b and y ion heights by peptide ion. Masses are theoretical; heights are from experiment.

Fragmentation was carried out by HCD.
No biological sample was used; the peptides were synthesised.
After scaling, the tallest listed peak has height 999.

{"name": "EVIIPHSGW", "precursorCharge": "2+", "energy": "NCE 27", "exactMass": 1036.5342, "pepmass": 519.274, "mz": [205.097, 229.118, 262.119, 292.135, 342.202, 348.677, 349.151, 405.219, 417.229, 454.753, 455.286, 486.210, 583.262, 689.398, 696.346, 776.430, 809.430, 833.452, 908.499], "RelativeIntensity": [20, 181, 5, 7, 72, 41, 6, 19, 1, 4, 6, 87, 999, 1, 170, 1, 147, 2, 2], "annotation": ["y1", "b2", "y2", "y5^2+", "b3", "y6^2+", "y3", "y7^2+", "b8^2+", "y8^2+", "b4", "y4", "y5", "b6", "y6", "b7", "y7", "b8", "y8"]}

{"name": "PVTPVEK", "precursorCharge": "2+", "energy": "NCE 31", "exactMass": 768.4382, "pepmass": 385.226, "mz": [147.113, 197.128, 236.642, 276.155, 298.176, 375.224, 395.229, 472.277, 494.297, 573.324, 623.340, 672.393], "RelativeIntensity": [283, 625, 8, 360, 415, 116, 11, 821, 68, 999, 23, 465], "annotation": ["y1", "b2", "y4^2+", "y2", "b3", "y3", "b4", "y4", "b5", "y5", "b6", "y6"]}

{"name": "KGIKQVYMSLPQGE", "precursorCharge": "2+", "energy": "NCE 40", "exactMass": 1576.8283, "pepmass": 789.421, "mz": [148.060, 186.124, 205.082, 299.208, 333.140, 409.250, 427.303, 430.193, 543.277, 555.361, 654.430, 817.493, 948.534, 1035.566, 1148.650], "RelativeIntensity": [308, 58, 71, 237, 260, 51, 217, 999, 20, 90, 143, 91, 70, 86, 89], "annotation": ["y1", "b2", "y2", "b3", "y3", "b7^2+", "b4", "y4", "y5", "b5", "b6", "b7", "b8", "b9", "b10"]}

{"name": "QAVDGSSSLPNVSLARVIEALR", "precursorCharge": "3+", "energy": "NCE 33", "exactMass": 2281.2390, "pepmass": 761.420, "mz": [175.119, 200.103, 299.171, 359.240, 488.283, 564.348, 719.430, 775.972, 819.489, 863.005, 906.521, 935.031, 992.545, 998.029, 1042.079, 1077.598], "RelativeIntensity": [158, 234, 212, 96, 41, 39, 943, 196, 320, 575, 321, 930, 999, 35, 529, 144], "annotation": ["y1", "b2", "b3", "y3", "y4", "y10^2+", "y13^2+", "y14^2+", "y15^2+", "y16^2+", "y17^2+", "y18^2+", "y19^2+", "b20^2+", "y20^2+", "y21^2+"]}

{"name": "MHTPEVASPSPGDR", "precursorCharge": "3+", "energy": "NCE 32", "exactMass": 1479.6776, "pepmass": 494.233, "mz": [175.119, 222.614, 266.130, 269.107, 290.146, 298.628, 314.656, 347.167, 348.163, 358.172, 370.154, 383.681, 427.197, 444.220, 467.207, 475.724, 531.252, 596.250, 628.305, 695.318, 715.337, 766.355, 786.374, 853.387, 885.442], "RelativeIntensity": [182, 204, 31, 293, 13, 30, 373, 71, 43, 59, 349, 51, 99, 996, 12, 7, 356, 269, 999, 258, 288, 170, 89, 68, 8], "annotation": ["y1", "y4^2+", "y5^2+", "b2", "y2", "b5^2+", "y6^2+", "y3", "b6^2+", "y7^2+", "b3", "b7^2+", "b8^2+", "y4", "b4", "b9^2+", "y5", "b5", "y6", "b6", "y7", "b7", "y8", "b8", "y9"]}

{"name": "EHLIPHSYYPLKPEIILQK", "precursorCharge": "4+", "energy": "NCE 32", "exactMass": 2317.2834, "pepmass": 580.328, "mz": [147.113, 243.134, 267.109, 275.171, 364.198, 380.193, 388.255, 393.588, 407.714, 420.763, 484.811, 489.246, 493.277, 501.340, 502.297, 568.963, 570.777, 576.994, 589.879, 606.658, 609.345, 614.424, 619.304, 644.352, 647.040, 671.411, 675.846, 727.389, 743.466, 752.942, 796.458, 840.519, 864.988, 913.514, 968.614, 1140.547, 1178.751, 1350.684], "RelativeIntensity": [333, 31, 555, 129, 188, 303, 238, 22, 170, 962, 109, 128, 212, 190, 22, 17, 374, 75, 364, 24, 363, 257, 105, 31, 26, 204, 32, 56, 193, 56, 309, 999, 24, 119, 94, 122, 109, 22], "annotation": ["y1", "b6^3+", "b2", "y2", "b6^2+", "b3", "y3", "y10^3+", "b7^2+", "y7^2+", "y8^2+", "b8^2+", "b4", "y4", "y12^3+", "b14^3+", "b9^2+", "y14^3+", "y10^2+", "b15^3+", "y15^3+", "y5", "b10^2+", "b16^3+", "y16^3+", "y11^2+", "b11^2+", "b6", "y6", "y12^2+", "y13^2+", "y7", "y14^2+", "y15^2+", "y8", "b9", "y10", "b11"]}

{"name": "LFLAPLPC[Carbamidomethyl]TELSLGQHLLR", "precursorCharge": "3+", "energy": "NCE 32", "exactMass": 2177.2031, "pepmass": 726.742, "mz": [175.119, 261.160, 288.203, 374.244, 401.287, 445.281, 538.346, 713.877, 723.426, 762.404, 818.946, 836.510, 867.472, 902.991, 923.542, 1036.626, 1165.669, 1266.716, 1426.747, 1523.800], "RelativeIntensity": [93, 653, 49, 219, 30, 51, 53, 46, 146, 999, 44, 64, 145, 95, 200, 81, 60, 73, 51, 145], "annotation": ["y1", "b2", "y2", "b3", "y3", "b4", "y4", "y12^2+", "y6", "y13^2+", "y14^2+", "y7", "y15^2+", "y16^2+", "y8", "y9", "y10", "y11", "y12", "y13"]}

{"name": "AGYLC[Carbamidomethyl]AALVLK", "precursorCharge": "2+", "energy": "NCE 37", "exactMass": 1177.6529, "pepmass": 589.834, "mz": [129.066, 147.113, 260.197, 292.129, 359.265, 387.731, 405.213, 444.273, 472.349, 543.386, 565.244, 614.424, 636.281, 707.318, 774.454, 820.402, 887.538, 1050.602, 1107.623], "RelativeIntensity": [93, 366, 541, 874, 421, 61, 57, 19, 231, 278, 17, 497, 36, 23, 999, 14, 356, 20, 23], "annotation": ["b2", "y1", "y2", "b3", "y3", "y7^2+", "b4", "y8^2+", "y4", "y5", "b5", "y6", "b6", "b7", "y7", "b8", "y8", "y9", "y10"]}

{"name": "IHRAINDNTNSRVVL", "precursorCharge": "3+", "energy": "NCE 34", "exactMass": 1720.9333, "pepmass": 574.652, "mz": [132.102, 204.129, 231.170, 239.648, 251.150, 296.190, 353.211, 407.251, 410.725, 467.746, 478.288, 486.340, 509.270, 518.270, 573.372, 575.292, 591.373, 687.415, 696.858, 705.415, 736.402, 746.392, 788.462, 795.927, 804.932, 820.442, 902.505, 934.485, 1017.532, 1131.575], "RelativeIntensity": [459, 91, 209, 158, 343, 220, 294, 178, 659, 286, 277, 92, 99, 95, 654, 522, 234, 999, 625, 234, 442, 227, 602, 242, 404, 500, 306, 216, 110, 54], "annotation": ["y1", "b3^2+", "y2", "b4^2+", "b2", "b5^2+", "b6^2+", "b3", "b7^2+", "b8^2+", "b4", "y4", "y9^2+", "b9^2+", "y5", "b10^2+", "b5", "y6", "b12^2+", "b6", "y13^2+", "b13^2+", "y7", "b14^2+", "y14^2+", "b7", "y8", "b8", "y9", "y10"]}